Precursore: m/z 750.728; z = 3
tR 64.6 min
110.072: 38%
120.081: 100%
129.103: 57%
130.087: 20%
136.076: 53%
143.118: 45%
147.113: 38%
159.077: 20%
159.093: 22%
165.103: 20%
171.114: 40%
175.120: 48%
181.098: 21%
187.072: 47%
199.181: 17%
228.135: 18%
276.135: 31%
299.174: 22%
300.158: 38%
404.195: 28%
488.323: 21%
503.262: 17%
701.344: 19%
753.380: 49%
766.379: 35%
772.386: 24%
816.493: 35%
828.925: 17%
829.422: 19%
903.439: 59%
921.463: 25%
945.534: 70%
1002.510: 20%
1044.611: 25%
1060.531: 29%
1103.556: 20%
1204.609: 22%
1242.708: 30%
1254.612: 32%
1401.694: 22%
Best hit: FQQVYVDQPTVENTISILR (0.99)
Mods: none; Intensity explained: 35%; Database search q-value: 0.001; Observed mass: 2249.162 Da
Peaks accounted for:
- y1, 175.120
- y4, 488.323
- y7, 816.493
- y8, 945.534
- y9, 1044.611
- y11, 1242.708
- b2, 276.135
- b3, 404.195
- b4, 503.262
- immonium F, 120.081
- immonium Y, 136.076

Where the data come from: Digestion protease: trypsin. The fragmentation method was HCD.